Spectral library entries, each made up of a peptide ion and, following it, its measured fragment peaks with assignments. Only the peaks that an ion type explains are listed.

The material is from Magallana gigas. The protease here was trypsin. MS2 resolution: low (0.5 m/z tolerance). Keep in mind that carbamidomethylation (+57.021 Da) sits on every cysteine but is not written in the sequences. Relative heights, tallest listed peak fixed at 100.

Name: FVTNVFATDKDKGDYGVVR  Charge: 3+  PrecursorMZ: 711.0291
219.2 4 a2
544.3 4 b5-NH3
561.3 6 b5
569.0 12 y10²⁺
593.4 9 y5
594.4 4 y5+i
629.3 33 y17³⁺
765.5 9 y7
766.6 4 y7+i
785.9 28 y14²⁺
892.7 15 y16²⁺
934.4 11 y17-H2O²⁺ or y17-NH3²⁺
943.2 100 y17²⁺
992.6 5 y18²⁺
Assignment confidence: firm, 99%

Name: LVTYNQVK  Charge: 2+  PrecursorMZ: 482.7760
185.2 10 a2
213.2 13 b2
376.8 5 y6²⁺
459.4 2 b4-H2O
470.3 7 y4-H2O
473.9 100 prec-H2O²⁺
651.4 4 y5
752.4 65 y6
753.4 10 y6+i
818.4 2 b7
Assignment confidence: firm, 98%